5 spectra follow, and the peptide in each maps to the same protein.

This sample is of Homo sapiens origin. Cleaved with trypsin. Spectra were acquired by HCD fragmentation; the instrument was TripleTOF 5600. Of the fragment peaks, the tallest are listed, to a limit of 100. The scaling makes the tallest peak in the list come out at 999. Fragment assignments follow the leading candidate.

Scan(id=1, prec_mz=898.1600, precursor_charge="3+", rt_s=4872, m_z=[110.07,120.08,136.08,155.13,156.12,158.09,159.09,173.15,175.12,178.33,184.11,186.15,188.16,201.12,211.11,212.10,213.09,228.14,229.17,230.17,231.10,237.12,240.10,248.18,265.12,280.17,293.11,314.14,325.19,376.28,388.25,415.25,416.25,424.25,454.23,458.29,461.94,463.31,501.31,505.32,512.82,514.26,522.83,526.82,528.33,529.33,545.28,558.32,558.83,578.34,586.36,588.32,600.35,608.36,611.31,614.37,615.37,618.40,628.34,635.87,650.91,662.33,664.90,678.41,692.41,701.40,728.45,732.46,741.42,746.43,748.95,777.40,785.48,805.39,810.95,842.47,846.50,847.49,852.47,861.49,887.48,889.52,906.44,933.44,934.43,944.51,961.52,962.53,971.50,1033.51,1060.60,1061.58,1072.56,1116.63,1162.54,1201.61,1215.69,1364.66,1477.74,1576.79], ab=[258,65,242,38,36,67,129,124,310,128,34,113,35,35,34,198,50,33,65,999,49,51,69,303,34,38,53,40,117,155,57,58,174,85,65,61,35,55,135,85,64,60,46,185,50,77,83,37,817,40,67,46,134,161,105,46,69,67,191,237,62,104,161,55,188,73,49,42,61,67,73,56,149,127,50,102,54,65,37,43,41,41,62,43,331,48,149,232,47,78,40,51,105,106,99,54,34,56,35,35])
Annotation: y1 +R (175.12) | y5 (628.34) | y6 +L (741.42) | y7 +T (842.47) | y8 +E (971.50) | y9 +T (1072.56) | y10 +E (1201.61) | y11 +Y (1364.66) | y12 +L (1477.74) | b1 +[TMT6plex]-W (416.25) | b2 +L (529.33) | b4^2 +K[TMT6plex]D (501.31) | b5 +D (1116.63) | b5^2 (558.83) | b6^2 +V (608.36) | b7^2 +L (664.90) | b8^2 +Y (746.43) | b9^2 +E (810.95) | b10^2 +T (861.49) | y1-NH3 (158.09) | y4-NH3 (514.26) | y5-NH3 (611.31) | b10-H2O^2 (852.47) | a1 (388.25) | int LPN (325.19) | int PNLE (454.23) | int K[TMT6plex]DD (588.32) | int LK[TMT6plex]DD (701.40) | immonium Y (136.08) | immonium W (159.09) | cleaved tag (230.17)
Leading candidate: [TMT6plex]-WLK[TMT6plex]DDVLYETETLPNLER
Estimated probability: 99%
Not ruled out: none close

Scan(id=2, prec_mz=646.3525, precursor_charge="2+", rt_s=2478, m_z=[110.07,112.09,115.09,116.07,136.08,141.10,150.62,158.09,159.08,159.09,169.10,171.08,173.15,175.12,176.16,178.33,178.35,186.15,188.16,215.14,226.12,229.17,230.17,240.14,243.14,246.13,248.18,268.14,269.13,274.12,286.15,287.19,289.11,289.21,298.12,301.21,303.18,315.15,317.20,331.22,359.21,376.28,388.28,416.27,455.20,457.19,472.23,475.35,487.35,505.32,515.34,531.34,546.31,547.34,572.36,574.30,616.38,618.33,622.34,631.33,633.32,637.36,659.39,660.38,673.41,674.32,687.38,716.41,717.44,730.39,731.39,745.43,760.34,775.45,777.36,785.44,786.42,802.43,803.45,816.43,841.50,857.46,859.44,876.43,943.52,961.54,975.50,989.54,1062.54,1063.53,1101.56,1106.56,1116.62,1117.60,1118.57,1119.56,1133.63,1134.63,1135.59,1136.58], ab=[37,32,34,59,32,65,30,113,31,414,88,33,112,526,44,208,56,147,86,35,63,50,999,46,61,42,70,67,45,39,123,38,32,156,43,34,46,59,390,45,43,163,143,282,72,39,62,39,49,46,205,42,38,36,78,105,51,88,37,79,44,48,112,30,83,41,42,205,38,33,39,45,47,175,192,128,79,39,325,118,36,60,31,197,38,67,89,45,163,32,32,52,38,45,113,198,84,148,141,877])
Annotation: y1 +R (175.12) | y2 +Q (303.18) | y7 (777.36) | y8 +V (876.43) | y9 +V (975.50) | b1 +[TMT6plex]-S (317.20) | b2 +V (416.27) | b3 +V (515.34) | b4 +G (572.36) | b5 +S (659.39) | b6 +G (716.41) | b7 +S (803.45) | b8 +W (989.54) | y1-NH3 (158.09) | y2-NH3 (286.15) | y3-NH3 (472.23) | y7-NH3 (760.34) | b7-H2O (785.44) | a1 (289.21) | a2 (388.28) | a3 (487.35) | a7 (775.45) | a8 (961.54) | int GSGS (289.11) | immonium R-NH3 (112.09) | immonium W (159.09) | cleaved tag (230.17)
Leading candidate: [TMT6plex]-SVVGSGSWQR
Estimated probability: 99%
Not ruled out: none close

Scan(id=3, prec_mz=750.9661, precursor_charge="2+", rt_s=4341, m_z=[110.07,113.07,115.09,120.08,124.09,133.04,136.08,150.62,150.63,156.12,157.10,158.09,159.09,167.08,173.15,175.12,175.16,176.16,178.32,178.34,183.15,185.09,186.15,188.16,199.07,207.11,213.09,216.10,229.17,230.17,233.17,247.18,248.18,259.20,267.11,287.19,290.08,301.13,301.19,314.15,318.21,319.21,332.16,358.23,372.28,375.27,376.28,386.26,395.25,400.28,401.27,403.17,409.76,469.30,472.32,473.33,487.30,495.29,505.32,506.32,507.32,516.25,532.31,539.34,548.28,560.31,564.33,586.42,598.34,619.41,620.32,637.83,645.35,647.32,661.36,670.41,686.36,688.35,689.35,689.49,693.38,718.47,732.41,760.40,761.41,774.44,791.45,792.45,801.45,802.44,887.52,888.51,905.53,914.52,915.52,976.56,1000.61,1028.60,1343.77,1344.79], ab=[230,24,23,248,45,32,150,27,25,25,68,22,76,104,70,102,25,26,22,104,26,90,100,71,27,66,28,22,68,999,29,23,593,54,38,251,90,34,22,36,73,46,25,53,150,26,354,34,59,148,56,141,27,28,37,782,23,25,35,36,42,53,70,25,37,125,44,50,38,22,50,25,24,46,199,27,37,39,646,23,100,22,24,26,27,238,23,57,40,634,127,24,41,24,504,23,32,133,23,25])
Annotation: y1 +K[TMT6plex] (376.28) | y2 +P (473.33) | y3 +I (586.42) | b1 +[TMT6plex]-G (287.19) | b2 +I (400.28) | b3 +C[Carbamidomethyl] (560.31) | b4 +E (689.35) | b5 +L (802.44) | b6 +L (915.52) | b7 +I (1028.60) | a1 (259.20) | a2 (372.28) | a3 (532.31) | a4 (661.36) | a5 (774.44) | a6 (887.52) | a7 (1000.61) | int IC[Carbamidomethyl]E (403.17) | int IC[Carbamidomethyl]EL (516.25) | immonium C(cam) (133.04) | cleaved tag (230.17)
Leading candidate: [TMT6plex]-GIC[Carbamidomethyl]ELLIPK[TMT6plex]
Estimated probability: 99%
Not ruled out: none close

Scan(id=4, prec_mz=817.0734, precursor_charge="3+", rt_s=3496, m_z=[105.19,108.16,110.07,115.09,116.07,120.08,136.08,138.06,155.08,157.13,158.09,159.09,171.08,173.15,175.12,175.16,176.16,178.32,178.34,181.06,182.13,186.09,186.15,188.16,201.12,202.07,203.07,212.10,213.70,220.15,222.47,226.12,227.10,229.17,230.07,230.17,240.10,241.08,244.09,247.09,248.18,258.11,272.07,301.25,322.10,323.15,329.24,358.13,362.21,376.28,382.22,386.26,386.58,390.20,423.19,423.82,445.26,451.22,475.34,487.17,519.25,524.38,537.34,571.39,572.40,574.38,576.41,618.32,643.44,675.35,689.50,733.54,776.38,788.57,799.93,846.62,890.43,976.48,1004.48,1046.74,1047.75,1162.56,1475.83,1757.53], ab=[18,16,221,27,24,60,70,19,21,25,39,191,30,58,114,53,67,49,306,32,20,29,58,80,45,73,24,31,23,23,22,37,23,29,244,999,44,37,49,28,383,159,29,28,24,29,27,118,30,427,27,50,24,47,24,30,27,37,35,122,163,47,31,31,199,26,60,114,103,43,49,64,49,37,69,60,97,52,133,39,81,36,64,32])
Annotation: y1 +K[TMT6plex] (376.28) | y2 +V (475.34) | y3 +P (572.40) | y4 +A (643.44) | b1 +[TMT6plex]-C[Carbamidomethyl] (390.20) | b2 +E (519.25) | b3 +V (618.32) | b5 +GT (776.38) | b6 +N (890.43) | b7 +N (1004.48) | a1 (362.21) | a7 (976.48) | immonium W (159.09) | cleaved tag (230.17)
Leading candidate: [TMT6plex]-C[Carbamidomethyl]EVGTNNWVQC[Carbamidomethyl]NDAPVK[TMT6plex]
Estimated probability: 99%
Not ruled out: none close

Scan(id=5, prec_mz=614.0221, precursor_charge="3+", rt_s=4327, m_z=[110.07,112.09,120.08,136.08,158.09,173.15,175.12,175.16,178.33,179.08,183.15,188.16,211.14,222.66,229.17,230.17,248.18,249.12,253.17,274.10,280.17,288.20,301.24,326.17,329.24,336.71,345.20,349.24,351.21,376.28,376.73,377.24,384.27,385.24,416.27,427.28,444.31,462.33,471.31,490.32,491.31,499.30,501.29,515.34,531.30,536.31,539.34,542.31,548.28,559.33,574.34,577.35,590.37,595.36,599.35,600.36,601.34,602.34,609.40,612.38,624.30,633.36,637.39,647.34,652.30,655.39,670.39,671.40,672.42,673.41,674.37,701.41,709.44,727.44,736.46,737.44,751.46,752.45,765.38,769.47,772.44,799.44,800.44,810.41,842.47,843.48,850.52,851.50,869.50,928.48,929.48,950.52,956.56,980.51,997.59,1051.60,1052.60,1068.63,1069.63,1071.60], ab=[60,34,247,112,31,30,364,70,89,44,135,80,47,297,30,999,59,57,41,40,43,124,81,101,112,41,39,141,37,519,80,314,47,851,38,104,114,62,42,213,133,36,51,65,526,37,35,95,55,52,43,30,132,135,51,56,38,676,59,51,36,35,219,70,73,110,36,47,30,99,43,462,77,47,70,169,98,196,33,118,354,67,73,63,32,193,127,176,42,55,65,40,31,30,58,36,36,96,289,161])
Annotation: y1 +R (175.12) | y3 +LR (444.31) | y3^2 (222.66) | y4 +D (559.33) | y4^2 (280.17) | y5 +L (672.42) | y5^2 (336.71) | y6 +P (769.47) | y6^2 (385.24) | y8 +LD (997.59) | y9 +A (1068.63) | y12^2 +AVA (655.39) | b1 +[TMT6plex]-V (329.24) | b2 +S (416.27) | b3 +D (531.30) | b4 +A (602.34) | b5 +V (701.41) | b6 +A (772.44) | b7 +A (843.48) | b8 +L (956.56) | b9 +D (1071.60) | y1-NH3 (158.09) | y3-NH3 (427.28) | y4-NH3 (542.31) | y6-H2O (751.46) | y6-NH3 (752.45) | y6-NH3^2 (376.73) | y9-NH3 (1051.60) | a1 (301.24) | a4 (574.34) | a5 (673.41) | int PL-CO (183.15) | int PL (211.14) | int SDA (274.10) | int LDP (326.17) | int PLDLR (595.36) | immonium R-NH3 (112.09) | cleaved tag (230.17) | y9-NH3 13C (1052.60)
Leading candidate: [TMT6plex]-VSDAVAALDPLDLRR
Estimated probability: 99%
Not ruled out: none close

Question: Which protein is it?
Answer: Myomesin-2 (MYOM2, P54296).

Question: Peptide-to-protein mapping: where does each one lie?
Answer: CEVGTNNWVQCNDAPVK (422-438), VSDAVAALDPLDLRR (471-485), SVVGSGSWQR (549-558), WLKDDVLYETETLPNLER (1163-1180), GICELLIPK (1181-1189).

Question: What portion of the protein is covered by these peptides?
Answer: covered=69; length=1465 residues; coverage=5%